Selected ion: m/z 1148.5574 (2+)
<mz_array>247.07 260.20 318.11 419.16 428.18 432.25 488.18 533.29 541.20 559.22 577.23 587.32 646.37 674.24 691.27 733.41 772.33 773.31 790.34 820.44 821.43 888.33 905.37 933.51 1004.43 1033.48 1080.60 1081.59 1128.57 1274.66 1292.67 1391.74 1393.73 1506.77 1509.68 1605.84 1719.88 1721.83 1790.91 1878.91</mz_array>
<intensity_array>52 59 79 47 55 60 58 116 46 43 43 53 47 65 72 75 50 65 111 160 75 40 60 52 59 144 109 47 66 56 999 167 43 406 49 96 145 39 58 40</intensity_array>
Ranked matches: {"MDATSANVDVPDFLSSLTGDIK": "99%"}
Modified residues: none
Monoisotopic mass: 2295.0940 Da
Share of listed intensity explained: 84%
Bond coverage: 17 of 21
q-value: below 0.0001
Protein match: Glutamyl-tRNA(Gln) amidotransferase subunit A (gatA, A0ABM5LTF3)
Protein positions: 236-257
Organism: Bacillus atrophaeus
Measured neutral mass: 2295.100 Da
Assigned peaks: 260.20 = y2+, 432.25 = y4+, 533.29 = y5+, 646.37 = y6+, 733.41 = y7+, 820.44 = y8+, 933.51 = y9+, 1080.60 = y10+, 1292.67 = y12+, 1391.74 = y13+, 1506.77 = y14+, 1605.84 = y15+, 1719.88 = y16+, 1790.91 = y17+, 247.07 = b2+, 318.11 = b3+, 419.16 = b4+, 577.23 = b6+, 691.27 = b7+, 790.34 = b8+, 905.37 = b9+, 1004.43 = b10+, 1274.66 = y12-H2O+, 488.18 = b5-H2O+, 559.22 = b6-H2O+, 674.24 = b7-NH3+, 772.33 = b8-H2O+, 773.31 = b8-NH3+, 888.33 = b9-NH3+

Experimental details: This sample is of Bacillus atrophaeus ATCC 9372 origin. Conditions of this sample: strain: ATCC 9372; material: spores; extract: SDS-PAGE single band, trypsin digest. The proteins had been digested by trypsin. The instrument in this experiment was Q Exactive HF.